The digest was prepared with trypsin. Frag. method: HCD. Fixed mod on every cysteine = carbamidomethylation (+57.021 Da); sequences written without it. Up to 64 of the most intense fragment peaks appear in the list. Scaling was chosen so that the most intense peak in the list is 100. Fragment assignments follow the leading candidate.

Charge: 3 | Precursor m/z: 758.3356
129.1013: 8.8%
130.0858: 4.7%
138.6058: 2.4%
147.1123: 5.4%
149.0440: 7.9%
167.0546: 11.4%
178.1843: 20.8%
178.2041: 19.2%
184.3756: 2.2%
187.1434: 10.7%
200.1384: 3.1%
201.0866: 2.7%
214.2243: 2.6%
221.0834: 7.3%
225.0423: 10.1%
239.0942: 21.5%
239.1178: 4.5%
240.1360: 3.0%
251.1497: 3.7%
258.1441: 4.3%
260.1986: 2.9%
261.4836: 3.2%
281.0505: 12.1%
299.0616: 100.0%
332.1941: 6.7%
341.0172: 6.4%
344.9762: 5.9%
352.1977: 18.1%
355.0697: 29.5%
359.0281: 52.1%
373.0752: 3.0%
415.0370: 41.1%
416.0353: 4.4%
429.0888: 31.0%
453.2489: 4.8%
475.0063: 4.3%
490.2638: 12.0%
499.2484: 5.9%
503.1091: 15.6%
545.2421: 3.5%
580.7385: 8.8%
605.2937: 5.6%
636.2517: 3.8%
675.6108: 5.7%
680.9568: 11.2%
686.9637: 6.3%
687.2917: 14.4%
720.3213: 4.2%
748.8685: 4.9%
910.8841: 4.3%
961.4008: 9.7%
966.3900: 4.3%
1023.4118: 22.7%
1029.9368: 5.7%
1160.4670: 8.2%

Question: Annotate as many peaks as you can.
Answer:
  147.1123 y1
  332.1941 y3
  490.2638 y5
  605.2937 y6
  720.3213 y7
  966.3900 y9
  1023.4118 y10
  1160.4670 y11
  580.7385 y11^2
  910.8841 y18^2
  961.4008 y19^2
  1029.9368 y20^2
  686.9637 y20^3
  352.1977 b3
  453.2489 b4
  129.1013 y1-H2O
  130.0858 y1-NH3
  258.1441 y2-NH3
  636.2517 y12-NH3^2
  187.1434 a2
  687.2917 y20^3 isotope

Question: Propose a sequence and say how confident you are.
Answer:
  TLHTSTAMAAQHGMDDDGTGQK (0.99)